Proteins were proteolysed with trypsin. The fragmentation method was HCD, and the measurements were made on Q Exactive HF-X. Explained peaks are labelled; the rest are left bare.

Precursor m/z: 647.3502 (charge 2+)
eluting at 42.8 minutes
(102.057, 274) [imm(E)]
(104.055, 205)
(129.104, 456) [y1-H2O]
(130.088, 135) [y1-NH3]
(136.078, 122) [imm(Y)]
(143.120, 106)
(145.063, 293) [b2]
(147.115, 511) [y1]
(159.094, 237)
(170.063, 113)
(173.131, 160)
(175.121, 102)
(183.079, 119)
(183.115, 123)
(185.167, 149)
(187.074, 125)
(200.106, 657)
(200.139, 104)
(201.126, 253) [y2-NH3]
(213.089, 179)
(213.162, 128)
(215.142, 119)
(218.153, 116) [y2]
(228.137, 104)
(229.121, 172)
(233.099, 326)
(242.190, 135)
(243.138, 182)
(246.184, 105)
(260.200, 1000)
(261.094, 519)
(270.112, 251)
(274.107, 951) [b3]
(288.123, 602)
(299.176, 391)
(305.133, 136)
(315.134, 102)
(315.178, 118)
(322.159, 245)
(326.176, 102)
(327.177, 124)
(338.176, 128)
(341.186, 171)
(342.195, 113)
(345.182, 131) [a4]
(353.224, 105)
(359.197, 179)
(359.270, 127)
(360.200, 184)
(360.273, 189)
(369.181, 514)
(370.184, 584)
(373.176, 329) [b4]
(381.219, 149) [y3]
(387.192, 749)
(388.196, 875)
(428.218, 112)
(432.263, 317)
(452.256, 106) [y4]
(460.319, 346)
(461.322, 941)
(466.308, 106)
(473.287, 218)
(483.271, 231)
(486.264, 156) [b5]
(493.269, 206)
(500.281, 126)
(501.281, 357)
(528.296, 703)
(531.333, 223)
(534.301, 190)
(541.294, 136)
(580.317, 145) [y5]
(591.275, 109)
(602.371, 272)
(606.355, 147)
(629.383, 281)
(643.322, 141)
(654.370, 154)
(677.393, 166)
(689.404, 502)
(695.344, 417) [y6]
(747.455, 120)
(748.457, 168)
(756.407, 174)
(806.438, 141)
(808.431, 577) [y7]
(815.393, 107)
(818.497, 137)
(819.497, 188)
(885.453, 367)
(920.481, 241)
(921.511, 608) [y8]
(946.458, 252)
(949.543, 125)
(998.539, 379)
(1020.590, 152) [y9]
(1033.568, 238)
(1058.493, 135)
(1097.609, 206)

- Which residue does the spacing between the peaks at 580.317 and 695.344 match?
  Observed 115.027, residue mass 115.027, matched to aspartate (D).

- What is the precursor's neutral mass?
  Taking the proton mass 1.00728 off the m/z and then multiplying by 2 gives 1292.686 Da.

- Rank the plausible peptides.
  SGEVLIDQAYAK - 90%

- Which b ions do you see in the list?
  b2, b3, b4 and b5.

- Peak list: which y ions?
  y1, y2, y3, y4, y5, y6, y7, y8 and y9.

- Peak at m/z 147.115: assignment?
  Identity of m/z 147.115: y1 - the last residue (K), charge 1+.

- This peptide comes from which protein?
  ATP-binding cassette domain-containing protein (KII88_01770, A0AB35FXN7, Leuconostoc gelidum), residues 399 to 410 (other genes whose proteins hold it: 1).